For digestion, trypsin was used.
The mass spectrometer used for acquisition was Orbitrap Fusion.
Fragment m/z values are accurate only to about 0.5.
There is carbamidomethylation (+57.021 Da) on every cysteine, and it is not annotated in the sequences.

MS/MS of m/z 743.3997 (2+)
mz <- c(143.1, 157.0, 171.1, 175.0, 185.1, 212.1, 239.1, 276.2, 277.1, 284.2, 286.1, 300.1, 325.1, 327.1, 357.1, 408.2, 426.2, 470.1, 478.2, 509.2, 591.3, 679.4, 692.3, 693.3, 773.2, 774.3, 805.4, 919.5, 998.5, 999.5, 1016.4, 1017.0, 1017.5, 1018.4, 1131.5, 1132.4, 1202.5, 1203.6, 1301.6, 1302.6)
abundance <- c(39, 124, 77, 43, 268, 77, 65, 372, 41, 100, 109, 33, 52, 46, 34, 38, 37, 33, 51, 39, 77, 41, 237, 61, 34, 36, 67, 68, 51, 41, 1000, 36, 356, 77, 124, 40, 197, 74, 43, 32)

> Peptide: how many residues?
The peptide has 14 residues.

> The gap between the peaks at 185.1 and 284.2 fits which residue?
The two peaks differ by 99.1; this matches valine (V), residue mass 99.1.

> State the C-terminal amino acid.
Arginine, R.

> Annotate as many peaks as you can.
1016.4 is y9, 276.2 is y2, 185.1 is b2, 692.3 is y6, 1202.5 is y11, 157.0 is y1-H2O or a2, 1131.5 is y10, 284.2 is b3, 591.3 is y5, 1203.6 is y11 13C, 919.5 is y8, 805.4 is y7, 693.3 is y6 13C, 478.2 is y4, 998.5 is y9-H2O, 1301.6 is y12, 175.0 is y1, 1132.4 is y10 13C, 470.1 is b5, 1302.6 is y12 13C

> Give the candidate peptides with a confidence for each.
#1 IAVADPNITISDTR [confident]

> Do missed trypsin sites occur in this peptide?
None were missed.

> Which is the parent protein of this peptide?
Na-Ca exchanger/integrin-beta4 (Tery_0666, Q118G9), residues 545 to 558.

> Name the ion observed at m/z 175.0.
The peak at m/z 175.0 is assigned to y1, which represents the last residue (R), charge 1+.